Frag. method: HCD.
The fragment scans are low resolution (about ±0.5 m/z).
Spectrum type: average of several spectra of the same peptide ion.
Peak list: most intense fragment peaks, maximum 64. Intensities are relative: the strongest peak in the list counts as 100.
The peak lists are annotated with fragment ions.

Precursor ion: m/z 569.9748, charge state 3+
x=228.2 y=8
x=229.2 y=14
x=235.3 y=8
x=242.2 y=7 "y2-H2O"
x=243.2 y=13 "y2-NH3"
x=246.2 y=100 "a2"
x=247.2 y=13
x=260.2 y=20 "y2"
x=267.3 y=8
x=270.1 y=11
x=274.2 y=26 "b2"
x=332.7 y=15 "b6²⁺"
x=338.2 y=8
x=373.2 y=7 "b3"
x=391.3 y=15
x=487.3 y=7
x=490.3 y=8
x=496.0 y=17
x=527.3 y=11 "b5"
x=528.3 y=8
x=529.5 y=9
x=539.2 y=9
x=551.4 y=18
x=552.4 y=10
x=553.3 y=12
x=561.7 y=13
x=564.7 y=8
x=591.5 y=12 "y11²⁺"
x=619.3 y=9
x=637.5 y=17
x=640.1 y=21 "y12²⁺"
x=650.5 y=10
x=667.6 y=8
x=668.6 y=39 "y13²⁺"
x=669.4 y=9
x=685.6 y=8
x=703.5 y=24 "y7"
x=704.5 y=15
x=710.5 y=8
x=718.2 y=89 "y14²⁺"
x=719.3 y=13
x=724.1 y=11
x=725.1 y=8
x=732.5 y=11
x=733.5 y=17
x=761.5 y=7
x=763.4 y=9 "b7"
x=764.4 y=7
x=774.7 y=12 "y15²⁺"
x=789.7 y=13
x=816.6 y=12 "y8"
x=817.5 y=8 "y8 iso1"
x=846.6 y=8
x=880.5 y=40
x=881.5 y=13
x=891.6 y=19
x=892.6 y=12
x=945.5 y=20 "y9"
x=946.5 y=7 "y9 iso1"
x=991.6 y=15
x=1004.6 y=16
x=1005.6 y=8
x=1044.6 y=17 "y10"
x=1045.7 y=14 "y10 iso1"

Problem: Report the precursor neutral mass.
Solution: That works out to 1706.903 Da: (m/z − 1.00728) × 3.

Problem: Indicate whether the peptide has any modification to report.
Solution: Yes. Modification(s): carbamidomethylation on C1.

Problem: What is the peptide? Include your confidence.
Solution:
* C(cam)IVGPHVEIGEGTVLK - high

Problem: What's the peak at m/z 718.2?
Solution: Ion y14²⁺ is the peak at m/z 718.2: the last 14 residues (VGPHVEIGEGTVLK), charge 2+.

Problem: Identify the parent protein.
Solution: Acyl-[acyl-carrier-protein]--UDP-N-acetylglucosamine O-acyltransferase (lpxA, P0A722), residues 30 to 45.

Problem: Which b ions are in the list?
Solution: b2, b3, b5, b6 and b7.

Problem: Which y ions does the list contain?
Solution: y2, y7, y8, y9, y10, y11, y12, y13, y14 and y15.